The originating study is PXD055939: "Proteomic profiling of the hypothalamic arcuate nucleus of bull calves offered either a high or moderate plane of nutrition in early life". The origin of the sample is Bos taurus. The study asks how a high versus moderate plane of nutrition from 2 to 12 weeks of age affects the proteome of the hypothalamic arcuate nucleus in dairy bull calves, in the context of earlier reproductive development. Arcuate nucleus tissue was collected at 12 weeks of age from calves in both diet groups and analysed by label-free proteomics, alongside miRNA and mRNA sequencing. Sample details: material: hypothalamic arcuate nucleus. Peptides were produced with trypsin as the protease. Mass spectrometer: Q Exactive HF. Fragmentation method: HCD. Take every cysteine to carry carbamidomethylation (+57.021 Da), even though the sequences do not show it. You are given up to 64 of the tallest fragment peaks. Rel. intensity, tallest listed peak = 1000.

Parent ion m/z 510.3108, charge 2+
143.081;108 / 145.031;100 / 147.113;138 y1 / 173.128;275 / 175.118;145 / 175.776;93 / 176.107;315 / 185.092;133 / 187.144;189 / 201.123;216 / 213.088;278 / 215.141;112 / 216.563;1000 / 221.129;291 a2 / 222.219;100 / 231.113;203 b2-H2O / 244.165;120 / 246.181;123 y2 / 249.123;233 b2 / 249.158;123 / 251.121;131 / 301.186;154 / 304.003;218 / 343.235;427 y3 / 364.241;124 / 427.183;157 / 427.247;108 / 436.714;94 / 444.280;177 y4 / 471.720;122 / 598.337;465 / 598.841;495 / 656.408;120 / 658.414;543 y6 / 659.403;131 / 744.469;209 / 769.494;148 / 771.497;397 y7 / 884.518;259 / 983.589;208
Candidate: FTITITPVK
Match confidence: 0.99
Alternatives: none in contention
Modifications: none; Formula: C49H82N10O13; Calculated mass: 1018.6063 Da; Precursor error: +0.7 ppm; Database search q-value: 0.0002; Neutral mass: 1018.607 Da; Residues whose order the peaks leave open: F1-T2, T4-I5